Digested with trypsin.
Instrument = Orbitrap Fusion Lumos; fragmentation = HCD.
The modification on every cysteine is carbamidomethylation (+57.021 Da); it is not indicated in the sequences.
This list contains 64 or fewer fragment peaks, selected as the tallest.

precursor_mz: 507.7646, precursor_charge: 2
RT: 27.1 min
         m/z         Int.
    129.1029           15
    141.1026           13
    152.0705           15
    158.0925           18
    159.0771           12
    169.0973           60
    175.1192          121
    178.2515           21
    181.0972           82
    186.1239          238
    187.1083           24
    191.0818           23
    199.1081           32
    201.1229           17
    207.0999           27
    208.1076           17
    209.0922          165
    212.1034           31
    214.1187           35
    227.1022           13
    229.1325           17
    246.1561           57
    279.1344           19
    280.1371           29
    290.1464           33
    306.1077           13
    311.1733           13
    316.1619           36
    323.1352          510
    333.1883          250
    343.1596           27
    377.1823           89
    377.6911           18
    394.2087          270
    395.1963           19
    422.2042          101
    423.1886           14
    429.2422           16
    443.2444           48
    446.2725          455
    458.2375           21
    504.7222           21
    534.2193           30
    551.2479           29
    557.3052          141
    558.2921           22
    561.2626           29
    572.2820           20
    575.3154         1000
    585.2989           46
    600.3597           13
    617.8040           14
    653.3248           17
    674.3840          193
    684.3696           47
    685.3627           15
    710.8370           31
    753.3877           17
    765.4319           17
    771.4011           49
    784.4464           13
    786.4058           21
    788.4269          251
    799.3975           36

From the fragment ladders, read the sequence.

The precursor ion at m/z 507.7646 carries charge 2+, so its neutral mass is 1013.515 Da.

y series, read from the C-terminus, starting from water plus a proton (19.018):
y1 175.1192: +156.1014 = R
y2 246.1561: +71.0369 = A
y3 333.1883: +87.0322 = S
y4 446.2725: +113.0842 = L/I
y5 575.3154: +129.0429 = E
y6 674.3840: +99.0686 = V
y7 788.4269: +114.0429 = N
MH+ exceeds the last y ion by 226.10, corresponding to a gap (could be E + P, in either order)

Sequence with mass gaps: [226.10]NVELSAR. Read L as L or I.

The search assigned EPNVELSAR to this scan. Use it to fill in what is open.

EP weighs 226.095, for the gap of 226.10.
Its calculated mass is 1013.514 Da, and the precursor gives 1013.515.

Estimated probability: 0.99
Matched peaks: y1 at 175.1192 | y2 at 246.1561 | y3 at 333.1883 | y4 at 446.2725 | y5 at 575.3154 | y6 at 674.3840 | y7 at 788.4269 | y8++ at 443.2444 | b2 at 227.1022 | y1-NH3 at 158.0925 | y2-NH3 at 229.1325 | y3-NH3 at 316.1619 | y4-NH3 at 429.2422 | y5-H2O at 557.3052 | y5-NH3 at 558.2921 | y7-NH3 at 771.4011 | b2-H2O at 209.0922 | b3-H2O at 323.1352 | b4-H2O at 422.2042 | b4-NH3 at 423.1886 | b5-H2O at 551.2479 | a2 at 199.1081 | internal-SA at 159.0771 | internal-NV-CO at 186.1239 | internal-LS at 201.1229 | internal-PN at 212.1034 | internal-NV at 214.1187 | internal-PNV at 311.1733 | internal-NVE at 343.1596